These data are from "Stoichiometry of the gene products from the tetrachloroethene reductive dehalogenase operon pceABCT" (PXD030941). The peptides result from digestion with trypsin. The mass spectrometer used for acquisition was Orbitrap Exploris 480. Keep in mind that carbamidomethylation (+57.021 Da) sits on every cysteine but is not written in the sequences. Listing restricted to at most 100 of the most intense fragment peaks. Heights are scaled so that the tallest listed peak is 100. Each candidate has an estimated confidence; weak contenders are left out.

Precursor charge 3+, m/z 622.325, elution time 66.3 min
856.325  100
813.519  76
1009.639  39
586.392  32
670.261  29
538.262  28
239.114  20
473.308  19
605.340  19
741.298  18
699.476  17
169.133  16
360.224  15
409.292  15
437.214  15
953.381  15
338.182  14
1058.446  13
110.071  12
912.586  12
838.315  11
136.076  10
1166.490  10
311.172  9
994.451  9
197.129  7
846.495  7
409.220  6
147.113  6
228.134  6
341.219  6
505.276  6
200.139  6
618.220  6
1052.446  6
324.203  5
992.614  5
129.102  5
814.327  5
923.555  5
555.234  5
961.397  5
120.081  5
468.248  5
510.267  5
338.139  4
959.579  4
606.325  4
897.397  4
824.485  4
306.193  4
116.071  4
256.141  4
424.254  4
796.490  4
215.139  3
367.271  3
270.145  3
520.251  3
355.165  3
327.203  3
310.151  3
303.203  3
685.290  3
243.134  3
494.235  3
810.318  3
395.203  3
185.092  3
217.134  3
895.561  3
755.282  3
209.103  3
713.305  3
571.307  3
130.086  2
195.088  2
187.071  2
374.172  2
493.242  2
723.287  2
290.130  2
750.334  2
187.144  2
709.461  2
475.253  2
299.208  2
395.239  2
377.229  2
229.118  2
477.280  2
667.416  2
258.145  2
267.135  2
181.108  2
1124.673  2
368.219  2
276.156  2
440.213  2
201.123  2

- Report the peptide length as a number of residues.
  18 residues long.

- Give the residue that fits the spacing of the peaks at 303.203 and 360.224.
  The distance between the peaks is 57.021, which fits the residue mass of glycine (G), 57.021.

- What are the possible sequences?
  THVGCDADPVNILLGGVK - 0.99

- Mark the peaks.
  147.11 y1, 303.20 y3, 360.22 y4, 473.31 y5, 586.39 y6, 699.48 y7, 813.52 y8, 912.59 y9, 1009.64 y10, 1124.67 y11, 239.11 b2, 338.18 b3, 395.20 b4, 555.23 b5, 670.26 b6, 741.30 b7, 856.33 b8, 953.38 b9, 1052.45 b10, 1166.49 b11, 129.10 y1-H2O, 130.09 y1-NH3, 796.49 y8-NH3, 895.56 y9-NH3, 992.61 y10-NH3, 723.29 b7-H2O, 838.32 b8-H2O, 713.31 a7, 169.13 int PV-CO, 187.07 int DA, 197.13 int PV, 200.14 int NI-CO, 228.13 int NI, 311.17 int PVN, 327.20 int VNI, 341.22 int NIL, 424.25 int PVNI, 110.07 imm. H
Apparently also in the isolation window: IGSAIEYAPFEFM[Oxidation]DEK, 3+, precursor 621.62. Ions: 258.15 b3, 276.16 y2, 571.31 b6, 685.29 y5, 814.33 y6, 961.40 y7, 1058.45 y8